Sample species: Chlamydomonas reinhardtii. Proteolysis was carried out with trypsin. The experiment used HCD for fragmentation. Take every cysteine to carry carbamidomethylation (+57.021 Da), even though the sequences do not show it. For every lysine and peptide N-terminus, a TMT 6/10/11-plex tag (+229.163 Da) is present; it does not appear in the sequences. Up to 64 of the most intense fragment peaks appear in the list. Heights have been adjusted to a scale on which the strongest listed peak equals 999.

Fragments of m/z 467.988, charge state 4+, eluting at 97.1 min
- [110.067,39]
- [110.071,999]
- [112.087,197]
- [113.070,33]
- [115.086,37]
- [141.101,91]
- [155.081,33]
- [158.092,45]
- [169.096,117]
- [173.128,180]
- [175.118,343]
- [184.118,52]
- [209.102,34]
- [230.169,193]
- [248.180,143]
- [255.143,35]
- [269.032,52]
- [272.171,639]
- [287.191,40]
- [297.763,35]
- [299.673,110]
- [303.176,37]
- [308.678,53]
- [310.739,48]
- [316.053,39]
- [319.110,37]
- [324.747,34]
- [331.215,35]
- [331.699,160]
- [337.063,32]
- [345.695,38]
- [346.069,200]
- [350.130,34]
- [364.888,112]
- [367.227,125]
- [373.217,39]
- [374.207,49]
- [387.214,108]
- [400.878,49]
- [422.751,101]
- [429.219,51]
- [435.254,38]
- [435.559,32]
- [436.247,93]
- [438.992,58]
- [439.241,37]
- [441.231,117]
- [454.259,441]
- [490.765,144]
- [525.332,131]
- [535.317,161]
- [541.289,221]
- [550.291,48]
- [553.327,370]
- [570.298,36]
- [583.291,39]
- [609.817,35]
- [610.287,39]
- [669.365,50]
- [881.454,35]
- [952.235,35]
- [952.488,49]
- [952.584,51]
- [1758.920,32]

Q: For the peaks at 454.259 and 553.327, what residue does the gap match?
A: The gap comes to 99.068. The residue that fits is valine (V), residue mass 99.068.

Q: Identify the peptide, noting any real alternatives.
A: HSVHTVGPETRS(+79.97)PR (confidence 0.95)

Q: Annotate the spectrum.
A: 110.07 immonium H | 112.09 immonium R-NH3 | 155.08 int(GP) | 158.09 y1-NH3 | 175.12 y1 | 184.12 b1 2+ | 230.17 tag ion | 255.14 y2-NH3 | 272.17 y2 | 299.67 y5-H3PO4 2+ | 345.70 b4 2+ | 367.23 b1 | 387.21 b5-H2O 2+ | 436.25 b2-H2O | 441.23 y8-H3PO4 2+ | 454.26 b2 | 490.77 y9-H3PO4 2+ | 525.33 a3 | 535.32 b3-H2O | 541.29 y10-H3PO4 2+ | 553.33 b3 | 609.82 y11-H3PO4 2+ | 881.45 y8-H3PO4

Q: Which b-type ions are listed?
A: b1, b2, b3 and b4.

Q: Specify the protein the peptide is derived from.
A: VIT domain-containing protein (CHLRE_06g297800v5, A0A2K3DQQ3), residues 519 to 532.

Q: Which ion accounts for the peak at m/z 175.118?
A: m/z 175.118 is due to y1, that is, the last residue (R), charge 1+.

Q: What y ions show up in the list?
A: y1 and y2.